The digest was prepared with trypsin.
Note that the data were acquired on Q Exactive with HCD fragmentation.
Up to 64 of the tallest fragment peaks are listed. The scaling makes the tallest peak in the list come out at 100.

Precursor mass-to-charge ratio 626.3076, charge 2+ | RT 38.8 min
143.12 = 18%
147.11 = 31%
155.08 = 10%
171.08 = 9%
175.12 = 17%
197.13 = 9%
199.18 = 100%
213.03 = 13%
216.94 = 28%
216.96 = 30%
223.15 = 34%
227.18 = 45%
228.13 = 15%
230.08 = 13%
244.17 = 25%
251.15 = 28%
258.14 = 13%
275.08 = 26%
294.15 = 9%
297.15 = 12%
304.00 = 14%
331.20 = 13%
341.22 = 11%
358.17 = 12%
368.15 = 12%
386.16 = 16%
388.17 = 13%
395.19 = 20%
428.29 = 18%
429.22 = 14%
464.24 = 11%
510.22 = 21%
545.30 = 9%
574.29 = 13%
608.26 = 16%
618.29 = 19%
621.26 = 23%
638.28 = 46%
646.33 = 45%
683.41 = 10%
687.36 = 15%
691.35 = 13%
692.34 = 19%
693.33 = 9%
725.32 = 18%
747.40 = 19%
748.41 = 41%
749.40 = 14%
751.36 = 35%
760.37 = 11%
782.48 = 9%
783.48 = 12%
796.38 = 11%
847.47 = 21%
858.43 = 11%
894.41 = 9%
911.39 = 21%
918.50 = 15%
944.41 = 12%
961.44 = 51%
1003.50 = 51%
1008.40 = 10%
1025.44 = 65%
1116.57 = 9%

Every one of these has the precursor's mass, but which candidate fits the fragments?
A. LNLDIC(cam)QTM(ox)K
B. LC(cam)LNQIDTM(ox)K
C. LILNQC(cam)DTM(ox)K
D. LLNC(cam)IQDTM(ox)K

D - LLNC(cam)IQDTM(ox)K. Count of matched b and y ions: 7 for A, 5 for B, 6 for C and 10 for D.

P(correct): 99%
Identified fragments:
147.11	y1
199.18	a2
227.18	b2
294.15	y2
331.20	y3-CH4SO
341.22	b3
388.17	internal-LNC(cam)
395.19	y3
510.22	y4
621.26	y5-NH3
638.28	y5
687.36	y6-CH4SO
751.36	y6
911.39	y7
961.44	y8-CH4SO
1008.40	y8-NH3
1025.44	y8